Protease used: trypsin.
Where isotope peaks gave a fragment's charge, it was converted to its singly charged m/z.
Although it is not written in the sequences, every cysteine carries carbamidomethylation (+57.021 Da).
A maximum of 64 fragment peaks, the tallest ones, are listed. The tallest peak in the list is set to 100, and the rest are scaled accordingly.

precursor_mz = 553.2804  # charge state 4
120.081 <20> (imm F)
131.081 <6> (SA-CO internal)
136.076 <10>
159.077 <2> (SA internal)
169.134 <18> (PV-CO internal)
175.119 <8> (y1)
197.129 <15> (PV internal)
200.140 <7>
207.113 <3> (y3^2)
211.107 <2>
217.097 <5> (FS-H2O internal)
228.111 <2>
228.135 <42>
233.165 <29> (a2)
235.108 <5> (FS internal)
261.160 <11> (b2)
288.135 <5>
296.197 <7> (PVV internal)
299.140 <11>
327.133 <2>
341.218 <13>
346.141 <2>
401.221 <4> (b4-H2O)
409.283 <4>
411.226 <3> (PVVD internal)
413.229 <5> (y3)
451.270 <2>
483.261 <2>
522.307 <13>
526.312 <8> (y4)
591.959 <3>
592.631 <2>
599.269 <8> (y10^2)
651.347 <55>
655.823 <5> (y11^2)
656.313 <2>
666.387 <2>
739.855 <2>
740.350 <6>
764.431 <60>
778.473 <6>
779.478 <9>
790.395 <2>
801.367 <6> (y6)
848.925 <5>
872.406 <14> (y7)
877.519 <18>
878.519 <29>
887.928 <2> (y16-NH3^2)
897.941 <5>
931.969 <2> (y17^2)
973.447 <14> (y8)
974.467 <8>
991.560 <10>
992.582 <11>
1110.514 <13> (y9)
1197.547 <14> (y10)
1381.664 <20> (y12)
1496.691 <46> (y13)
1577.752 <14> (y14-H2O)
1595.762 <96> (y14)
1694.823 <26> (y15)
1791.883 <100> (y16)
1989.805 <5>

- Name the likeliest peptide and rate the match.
  IFSAPVVDAISHTACDITHR
Confidence in the match: confident

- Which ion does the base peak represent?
  m/z 1791.883, ion y16, the last 16 residues (PVVDAISHTACDITHR), charge 1+.

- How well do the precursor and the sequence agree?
  Theoretical m/z 553.2810; mass error -1.1 ppm.

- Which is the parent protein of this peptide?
  Protein yellow (LOC113498622, A0A7E5W1J7, Trichoplusia ni), residues 389 to 408.